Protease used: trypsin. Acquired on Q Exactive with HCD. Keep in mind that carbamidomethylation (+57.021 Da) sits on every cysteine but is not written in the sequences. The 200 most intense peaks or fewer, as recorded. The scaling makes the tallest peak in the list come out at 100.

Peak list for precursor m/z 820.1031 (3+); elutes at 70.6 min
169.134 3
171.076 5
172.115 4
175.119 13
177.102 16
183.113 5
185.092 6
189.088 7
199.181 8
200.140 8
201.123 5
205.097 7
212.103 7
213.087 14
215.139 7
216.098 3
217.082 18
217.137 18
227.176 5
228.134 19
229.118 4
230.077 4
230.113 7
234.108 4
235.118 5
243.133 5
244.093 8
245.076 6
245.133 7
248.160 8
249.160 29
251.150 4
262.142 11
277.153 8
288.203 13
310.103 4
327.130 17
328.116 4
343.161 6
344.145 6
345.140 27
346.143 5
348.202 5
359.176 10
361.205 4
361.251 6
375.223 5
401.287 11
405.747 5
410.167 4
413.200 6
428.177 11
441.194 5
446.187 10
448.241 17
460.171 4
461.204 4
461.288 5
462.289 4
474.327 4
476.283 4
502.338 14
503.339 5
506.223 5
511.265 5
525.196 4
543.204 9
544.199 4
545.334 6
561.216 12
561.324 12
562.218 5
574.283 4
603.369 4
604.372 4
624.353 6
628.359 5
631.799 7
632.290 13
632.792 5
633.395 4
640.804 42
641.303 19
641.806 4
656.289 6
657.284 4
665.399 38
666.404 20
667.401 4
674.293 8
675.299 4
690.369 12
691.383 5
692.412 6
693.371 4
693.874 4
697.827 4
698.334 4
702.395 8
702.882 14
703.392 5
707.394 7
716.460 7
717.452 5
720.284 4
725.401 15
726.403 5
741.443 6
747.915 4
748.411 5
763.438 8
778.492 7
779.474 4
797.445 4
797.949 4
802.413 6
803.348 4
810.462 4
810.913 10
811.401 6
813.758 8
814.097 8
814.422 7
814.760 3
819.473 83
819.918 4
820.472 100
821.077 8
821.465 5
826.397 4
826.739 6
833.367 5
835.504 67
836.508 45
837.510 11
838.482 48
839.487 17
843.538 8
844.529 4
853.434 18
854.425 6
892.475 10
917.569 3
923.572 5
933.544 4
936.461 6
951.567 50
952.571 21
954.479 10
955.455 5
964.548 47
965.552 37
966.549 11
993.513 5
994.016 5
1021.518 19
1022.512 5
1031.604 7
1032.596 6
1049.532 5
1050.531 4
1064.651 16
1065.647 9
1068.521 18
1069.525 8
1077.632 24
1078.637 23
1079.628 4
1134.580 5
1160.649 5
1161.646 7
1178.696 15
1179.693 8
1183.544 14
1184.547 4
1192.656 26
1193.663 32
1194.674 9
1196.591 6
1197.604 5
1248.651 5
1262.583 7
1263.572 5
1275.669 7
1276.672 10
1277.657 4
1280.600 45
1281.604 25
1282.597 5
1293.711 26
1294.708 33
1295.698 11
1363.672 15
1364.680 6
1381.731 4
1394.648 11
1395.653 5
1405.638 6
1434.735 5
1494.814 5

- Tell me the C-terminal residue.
  K, lysine.

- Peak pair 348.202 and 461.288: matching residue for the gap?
  The residue mass of leucine or isoleucine (L/I) is 113.084, which matches the gap of 113.086.

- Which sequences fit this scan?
  LPHLYTLILNPDNTYEISVDK
Estimated confidence: near certain, 99%

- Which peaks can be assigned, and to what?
  951.567: b8; 838.482: b7; 1280.600: y11; 640.804: y11(2+); 1281.604: y11+i; 952.571: b8+i; 641.303: y11(2+)+i; 1068.521: y9; 853.434: y7; 448.241: y4; 327.130: internal NPD; 839.487: b7+i; 1064.651: b9; 725.401: b6; 1178.696: b10; 1183.544: y10; 632.290: y11-NH3(2+); 690.369: y6; 561.324: y5; 262.142: y2; 428.177: internal PDNT; 1394.648: y12; 810.913: y14(2+); 954.479: y8; 1065.647: b9+i; 1069.525: y9+i; 1179.693: b10+i; 631.799: y11-H2O(2+); 707.394: b6-H2O; 1262.583: y11-H2O; 936.461: y8-H2O; 624.353: b5; 726.403: b6+i; 923.572: a8; 1282.597: y11+2i; 1395.653: y12+i; 511.265: internal PHLY; 632.792: y11-NH3(2+)+i; 461.288: b4; 1263.572: y11-NH3; 348.202: b3; 1184.547: y10+i; 641.806: y11(2+)+2i; 720.284: internal PDNTYE; 476.283: b8(2+); 361.205: y3; 697.827: y12(2+); 698.334: y12(2+)+i

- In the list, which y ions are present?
  y2, y3, y4, y5, y6, y7, y8, y9, y10, y11, y12 and y14.

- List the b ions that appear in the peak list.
  b3, b4, b5, b6, b7, b8, b9 and b10.

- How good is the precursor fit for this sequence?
  Error +3.4 ppm vs. calculated m/z 820.1003.

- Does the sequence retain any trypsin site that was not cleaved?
  None were missed.